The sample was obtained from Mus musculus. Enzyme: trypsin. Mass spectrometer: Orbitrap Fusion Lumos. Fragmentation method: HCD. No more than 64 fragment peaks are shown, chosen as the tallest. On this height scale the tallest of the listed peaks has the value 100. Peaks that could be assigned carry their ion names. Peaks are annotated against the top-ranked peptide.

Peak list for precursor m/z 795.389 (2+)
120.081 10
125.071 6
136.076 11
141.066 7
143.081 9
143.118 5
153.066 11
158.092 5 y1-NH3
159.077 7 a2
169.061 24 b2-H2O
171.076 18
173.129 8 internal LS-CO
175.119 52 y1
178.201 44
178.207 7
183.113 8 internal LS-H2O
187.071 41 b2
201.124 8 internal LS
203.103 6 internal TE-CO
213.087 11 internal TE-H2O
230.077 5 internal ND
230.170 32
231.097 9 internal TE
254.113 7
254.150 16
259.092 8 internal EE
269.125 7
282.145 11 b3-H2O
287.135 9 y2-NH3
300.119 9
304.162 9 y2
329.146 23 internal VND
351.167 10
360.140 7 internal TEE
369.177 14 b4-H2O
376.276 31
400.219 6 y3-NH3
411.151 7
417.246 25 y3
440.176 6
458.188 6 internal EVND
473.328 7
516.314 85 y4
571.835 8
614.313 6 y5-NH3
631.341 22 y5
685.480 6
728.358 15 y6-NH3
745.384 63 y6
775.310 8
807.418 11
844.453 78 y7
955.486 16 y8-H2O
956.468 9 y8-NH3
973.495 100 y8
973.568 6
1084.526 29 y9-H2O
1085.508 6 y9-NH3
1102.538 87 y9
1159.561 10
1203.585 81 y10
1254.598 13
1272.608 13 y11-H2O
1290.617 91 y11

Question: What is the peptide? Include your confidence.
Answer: EGLSTEEVNDVLER - firm, 99%

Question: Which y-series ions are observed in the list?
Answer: y1, y2, y3, y4, y5, y6, y7, y8, y9, y10 and y11.

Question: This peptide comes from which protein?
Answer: Utrophin (Utrn, E9Q6R7), residues 762 to 775.

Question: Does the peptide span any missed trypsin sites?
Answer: Missed cleavages: none.